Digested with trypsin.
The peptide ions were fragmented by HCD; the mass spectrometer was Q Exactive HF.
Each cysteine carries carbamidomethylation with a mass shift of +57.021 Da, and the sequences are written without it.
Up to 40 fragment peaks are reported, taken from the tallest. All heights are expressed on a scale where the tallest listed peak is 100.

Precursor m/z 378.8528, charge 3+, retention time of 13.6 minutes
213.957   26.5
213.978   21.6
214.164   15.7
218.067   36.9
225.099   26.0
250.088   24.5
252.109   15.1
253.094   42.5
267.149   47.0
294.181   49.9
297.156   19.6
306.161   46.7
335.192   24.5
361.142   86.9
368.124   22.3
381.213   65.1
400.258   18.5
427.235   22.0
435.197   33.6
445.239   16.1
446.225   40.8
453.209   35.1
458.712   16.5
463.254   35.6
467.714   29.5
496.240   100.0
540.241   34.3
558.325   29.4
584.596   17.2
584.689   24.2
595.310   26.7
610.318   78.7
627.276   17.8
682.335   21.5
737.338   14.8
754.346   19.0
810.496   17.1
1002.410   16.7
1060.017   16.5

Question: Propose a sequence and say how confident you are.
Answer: K[Lactyl]DHSVDSFK - high, 90%

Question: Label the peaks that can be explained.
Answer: 294.18 -> y2; 381.21 -> y3; 435.20 -> b3-H2O; 453.21 -> b3; 458.71 -> y8-H2O++; 467.71 -> y8++; 496.24 -> y4; 540.24 -> b4; 595.31 -> y5; 682.34 -> y6

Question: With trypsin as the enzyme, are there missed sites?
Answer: There are none.

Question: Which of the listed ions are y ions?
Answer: y2, y3, y4, y5, y6 and y8.